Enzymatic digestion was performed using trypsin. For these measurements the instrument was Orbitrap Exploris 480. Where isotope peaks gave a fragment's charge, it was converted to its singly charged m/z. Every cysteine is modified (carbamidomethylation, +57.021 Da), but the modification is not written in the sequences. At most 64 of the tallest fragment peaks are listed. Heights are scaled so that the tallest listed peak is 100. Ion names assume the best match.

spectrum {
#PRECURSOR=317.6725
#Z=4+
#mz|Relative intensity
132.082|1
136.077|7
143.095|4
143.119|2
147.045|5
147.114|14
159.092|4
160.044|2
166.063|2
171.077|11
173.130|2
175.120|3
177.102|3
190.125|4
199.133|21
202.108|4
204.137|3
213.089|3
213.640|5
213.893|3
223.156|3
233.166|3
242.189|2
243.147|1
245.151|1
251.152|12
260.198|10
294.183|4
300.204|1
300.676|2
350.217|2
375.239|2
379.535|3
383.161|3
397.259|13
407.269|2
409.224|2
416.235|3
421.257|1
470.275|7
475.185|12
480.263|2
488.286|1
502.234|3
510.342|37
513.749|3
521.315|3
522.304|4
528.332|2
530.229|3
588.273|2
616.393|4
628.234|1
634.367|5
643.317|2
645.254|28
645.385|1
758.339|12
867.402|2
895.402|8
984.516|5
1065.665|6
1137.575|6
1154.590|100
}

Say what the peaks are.
mz,ion
1154.590,y(10)
510.342,y(4)
199.133,y(3)++
147.114,y(1)
397.259,y(3)
251.152,LH internal
758.339,b(7)
260.198,y(2)
1137.575,y(10)-NH3
223.156,LH-CO internal
213.089,PD internal
173.130,a(2)
242.189,y(2)-H2O
643.317,b(6)

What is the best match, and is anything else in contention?
ISMPDVDLHLK (prob. 90%)

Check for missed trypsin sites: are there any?
No.

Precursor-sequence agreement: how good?
The calculated value is m/z 317.6733, and the resulting error is -2.6 ppm.